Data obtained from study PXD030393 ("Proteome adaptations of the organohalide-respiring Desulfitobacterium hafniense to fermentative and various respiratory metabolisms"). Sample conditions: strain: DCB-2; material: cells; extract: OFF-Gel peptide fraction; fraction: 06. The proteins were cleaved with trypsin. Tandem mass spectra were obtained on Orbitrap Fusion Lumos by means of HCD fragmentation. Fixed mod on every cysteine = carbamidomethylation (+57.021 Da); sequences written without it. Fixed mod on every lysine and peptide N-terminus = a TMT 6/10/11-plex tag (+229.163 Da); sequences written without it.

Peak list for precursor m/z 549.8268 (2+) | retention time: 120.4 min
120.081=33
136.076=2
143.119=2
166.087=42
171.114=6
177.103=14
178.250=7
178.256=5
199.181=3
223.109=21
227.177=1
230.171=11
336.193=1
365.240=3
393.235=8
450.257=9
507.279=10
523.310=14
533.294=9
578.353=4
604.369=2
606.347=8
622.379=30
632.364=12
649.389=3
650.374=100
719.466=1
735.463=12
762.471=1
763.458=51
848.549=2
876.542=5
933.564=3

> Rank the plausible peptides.
* YGTVILGF, probability 99%

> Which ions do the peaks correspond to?
120.081 [F immonium] | 136.076 [Y immonium] | 143.119 [LG-CO internal] | 166.087 [y(1)] | 171.114 [LG internal] | 199.181 [IL-CO internal] | 223.109 [y(2)] | 227.177 [IL internal] | 230.171 [intact tag] | 336.193 [y(3)] | 365.240 [a(1)] | 393.235 [b(1)] | 450.257 [b(2)] | 523.310 [a(3)] | 533.294 [b(3)-H2O] | 622.379 [a(4)] | 632.364 [b(4)-H2O] | 649.389 [y(6)] | 650.374 [b(4)] | 735.463 [a(5)] | 763.458 [b(5)] | 848.549 [a(6)] | 876.542 [b(6)] | 933.564 [b(7)]